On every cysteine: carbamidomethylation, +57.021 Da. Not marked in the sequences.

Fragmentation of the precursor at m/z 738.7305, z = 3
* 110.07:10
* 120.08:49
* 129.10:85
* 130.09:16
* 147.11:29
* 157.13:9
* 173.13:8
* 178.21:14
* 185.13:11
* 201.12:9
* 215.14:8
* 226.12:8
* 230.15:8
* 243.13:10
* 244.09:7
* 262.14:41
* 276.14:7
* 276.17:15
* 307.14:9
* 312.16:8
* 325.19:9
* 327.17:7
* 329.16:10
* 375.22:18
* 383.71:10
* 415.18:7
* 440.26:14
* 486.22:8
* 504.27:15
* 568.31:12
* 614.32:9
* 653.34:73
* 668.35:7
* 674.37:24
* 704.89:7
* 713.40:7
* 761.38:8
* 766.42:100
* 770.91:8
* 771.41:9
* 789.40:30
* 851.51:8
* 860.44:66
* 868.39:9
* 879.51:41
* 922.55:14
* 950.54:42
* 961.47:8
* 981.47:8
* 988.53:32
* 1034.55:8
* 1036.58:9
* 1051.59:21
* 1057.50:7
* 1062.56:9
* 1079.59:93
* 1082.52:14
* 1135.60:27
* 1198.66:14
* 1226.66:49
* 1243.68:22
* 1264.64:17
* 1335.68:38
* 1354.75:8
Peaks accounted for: y1 147.11 | y2 262.14 | y3 375.22 | y4 504.27 | y6 674.37 | y7 789.40 | y8 860.44 | y9 988.53 | y10 1135.60 | y10^2+ 568.31 | y11 1264.64 | y12 1335.68 | y12^2+ 668.35 | b5 653.34 | b5^2+ 327.17 | b6 766.42 | b6^2+ 383.71 | b7 879.51 | b7^2+ 440.26 | b8 950.54 | b9 1079.59 | b10 1226.66 | b11 1354.75 | b12^2+ 713.40 | b13^2+ 770.91 | b18^2+ 1034.55 | y1-H2O 129.10 | y1-NH3 130.09 | b9-NH3 1062.56 | b12-NH3^2+ 704.89 | a7 851.51 | a8 922.55 | a9 1051.59 | a10 1198.66 | internal-IA-CO 157.13 | internal-IA 185.13 | internal-LE-CO 215.14 | internal-LE 243.13 | internal-ADG 244.09 | internal-FK 276.17 | internal-DGLE 415.18 | immonium F 120.08 | b13^2+ 13C 771.41
Sequence: [Acetyl]-ERPLN[Deamidated]IIAEFKADGLEIDK, probability 0.99
Modified residues: acetylation on the N-terminus and deamidation on N5
Molecular formula: C99H160N24O33
Calculated monoisotopic mass: 2213.1580 Da
Precursor mass error: +5.3 ppm
Measured neutral mass: 2213.170 Da

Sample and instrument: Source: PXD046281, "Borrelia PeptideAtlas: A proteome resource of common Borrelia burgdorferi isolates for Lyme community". Organism of origin: Borreliella burgdorferi. The sample: run type: fraction series; strain: B31-5A4; extract: total proteome, high pH reversed-phase fractionation; fraction: fraction 2.